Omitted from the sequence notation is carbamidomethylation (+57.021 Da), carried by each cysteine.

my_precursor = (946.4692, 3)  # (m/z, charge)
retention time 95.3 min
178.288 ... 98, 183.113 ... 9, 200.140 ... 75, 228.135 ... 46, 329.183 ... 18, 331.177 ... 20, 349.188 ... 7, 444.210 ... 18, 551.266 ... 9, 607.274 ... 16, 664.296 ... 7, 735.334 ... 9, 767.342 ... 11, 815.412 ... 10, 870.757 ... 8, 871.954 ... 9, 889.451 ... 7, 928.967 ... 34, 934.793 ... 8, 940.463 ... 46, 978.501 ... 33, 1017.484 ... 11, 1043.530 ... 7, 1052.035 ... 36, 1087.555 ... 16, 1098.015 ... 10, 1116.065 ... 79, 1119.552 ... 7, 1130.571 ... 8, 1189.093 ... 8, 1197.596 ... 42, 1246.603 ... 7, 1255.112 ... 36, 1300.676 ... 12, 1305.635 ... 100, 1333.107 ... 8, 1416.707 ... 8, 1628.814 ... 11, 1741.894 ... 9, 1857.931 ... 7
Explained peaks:
551.266 → y4
767.342 → y6
1017.484 → y8
1130.571 → y9
1300.676 → y11
1628.814 → y15
1741.894 → y16
928.967 → y17^2+
978.501 → y18^2+
1052.035 → y19^2+
1087.555 → y20^2+
1116.065 → y21^2+
1197.596 → y22^2+
1255.112 → y23^2+
1305.635 → y24^2+
870.757 → y24^3+
228.135 → b2
329.183 → b3
444.210 → b4
607.274 → b5
664.296 → b6
735.334 → b7
1043.530 → y19-NH3^2+
1189.093 → y22-NH3^2+
1246.603 → y23-NH3^2+
200.140 → a2
940.463 → p-H2O^3+
Likeliest peptide: NLTDYGAFVDLGGVDGLLHITDM(ox)AWK 80%; else NLTDYGAFVDLGGVDGLLHITDMAW(ox)K 20%
Source protein: Small ribosomal subunit protein bS1 (rpsA, P0AG69); Residues: 201-226; Taxon: Escherichia coli; Observed mass: 2836.386 Da

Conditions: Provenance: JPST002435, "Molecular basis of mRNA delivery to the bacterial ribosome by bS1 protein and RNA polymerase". Sampled organism(s): Escherichia coli. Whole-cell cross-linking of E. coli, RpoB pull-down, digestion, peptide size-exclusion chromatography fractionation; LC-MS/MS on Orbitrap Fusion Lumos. Conditions of this sample: fraction: peptide SEC fraction 7. Digested with trypsin. The instrument in this experiment was Orbitrap Fusion Lumos; ions were fragmented by HCD.